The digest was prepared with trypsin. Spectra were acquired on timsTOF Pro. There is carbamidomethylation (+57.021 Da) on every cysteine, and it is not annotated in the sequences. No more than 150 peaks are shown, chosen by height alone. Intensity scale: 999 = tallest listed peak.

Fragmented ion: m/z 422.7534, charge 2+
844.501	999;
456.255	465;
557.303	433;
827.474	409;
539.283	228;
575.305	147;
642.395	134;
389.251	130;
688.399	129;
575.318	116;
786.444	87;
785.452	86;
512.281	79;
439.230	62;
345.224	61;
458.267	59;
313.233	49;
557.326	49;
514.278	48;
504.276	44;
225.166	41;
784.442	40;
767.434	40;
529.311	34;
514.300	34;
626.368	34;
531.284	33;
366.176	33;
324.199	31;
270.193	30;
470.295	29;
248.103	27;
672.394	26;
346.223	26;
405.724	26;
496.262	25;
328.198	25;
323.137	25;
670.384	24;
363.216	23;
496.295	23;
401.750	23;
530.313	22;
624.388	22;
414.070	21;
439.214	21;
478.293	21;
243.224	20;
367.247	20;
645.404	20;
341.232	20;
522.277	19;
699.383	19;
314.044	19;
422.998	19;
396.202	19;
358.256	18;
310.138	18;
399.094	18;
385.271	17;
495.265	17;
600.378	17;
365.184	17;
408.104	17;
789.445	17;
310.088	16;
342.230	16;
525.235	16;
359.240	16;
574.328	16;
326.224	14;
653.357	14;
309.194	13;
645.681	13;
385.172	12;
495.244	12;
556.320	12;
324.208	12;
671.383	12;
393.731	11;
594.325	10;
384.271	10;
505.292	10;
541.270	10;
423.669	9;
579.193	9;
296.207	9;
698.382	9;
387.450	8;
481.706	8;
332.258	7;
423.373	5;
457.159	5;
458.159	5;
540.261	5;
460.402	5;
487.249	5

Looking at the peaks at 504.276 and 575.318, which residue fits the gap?
Taking the difference yields 71.042, in agreement with alanine (A), residue mass 71.037.

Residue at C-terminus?
Arginine (R).

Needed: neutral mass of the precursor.
843.492 Da, obtained as 2 × (m/z − 1.00728).

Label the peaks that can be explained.
389.251: y3+ +TIR | 504.276: y4+ +D | 575.318: y5+ +A | 688.399: y6+ +L | 270.193: b2+ +RL | 341.232: b3+ +A | 456.255: b4+ +D | 557.303: b5+ +T | 670.384: b6+ +I | 487.249: y4-NH3+ | 324.199: b3-NH3+ | 439.230: b4-NH3+ | 653.357: b6-NH3+ | 313.233: a3+ | 529.311: a5+ | 642.395: a6+ | 844.501: parent+ | 530.313: a5+ iso1 | 671.383: b6+ iso1

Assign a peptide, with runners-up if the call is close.
RLADTIR (almost certain, 99%)

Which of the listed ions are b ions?
b2, b3, b4, b5 and b6.

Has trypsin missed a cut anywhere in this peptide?
The missed-cleavage count is 1, with no cut after R1.